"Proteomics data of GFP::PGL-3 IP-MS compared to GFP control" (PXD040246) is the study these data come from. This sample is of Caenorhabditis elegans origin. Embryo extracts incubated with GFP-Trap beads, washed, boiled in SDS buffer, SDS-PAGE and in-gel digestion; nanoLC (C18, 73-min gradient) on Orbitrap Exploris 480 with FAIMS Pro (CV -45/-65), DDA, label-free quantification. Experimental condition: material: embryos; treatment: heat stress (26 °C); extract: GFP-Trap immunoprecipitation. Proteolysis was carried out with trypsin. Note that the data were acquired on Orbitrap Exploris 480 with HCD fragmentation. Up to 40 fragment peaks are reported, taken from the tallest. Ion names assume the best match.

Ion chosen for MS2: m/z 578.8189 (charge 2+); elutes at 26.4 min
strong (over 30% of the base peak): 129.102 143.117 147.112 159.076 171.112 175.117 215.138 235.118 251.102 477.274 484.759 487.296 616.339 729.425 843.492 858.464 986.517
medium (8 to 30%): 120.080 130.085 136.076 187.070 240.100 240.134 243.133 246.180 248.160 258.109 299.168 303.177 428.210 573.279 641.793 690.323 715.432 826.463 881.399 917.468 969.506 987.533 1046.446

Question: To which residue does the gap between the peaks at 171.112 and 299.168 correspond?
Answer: The spacing comes out at 128.056. That corresponds to glutamine (Q), residue mass 128.059.

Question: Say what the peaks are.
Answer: y1 +R (175.117); y2 +Q (303.177); y4 +AI (487.296); y5 +E (616.339); y6 +I (729.425); y7 +E (858.464); y8 +Q (986.517); b2 +AV (171.112); b3 +Q (299.168); b4 +E (428.210); y8-NH3 (969.506); y8-H2O^2+ (484.759); a2 (143.117); internal EI-CO (215.138); internal EI (243.133); internal QE (258.109)

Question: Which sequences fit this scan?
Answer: {"AVQEIEAIQR": "99%"}

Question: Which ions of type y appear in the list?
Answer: y1, y2, y4, y5, y6, y7 and y8.

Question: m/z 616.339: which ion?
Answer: m/z 616.339 represents y5, namely the last 5 residues (EAIQR), charge 1+.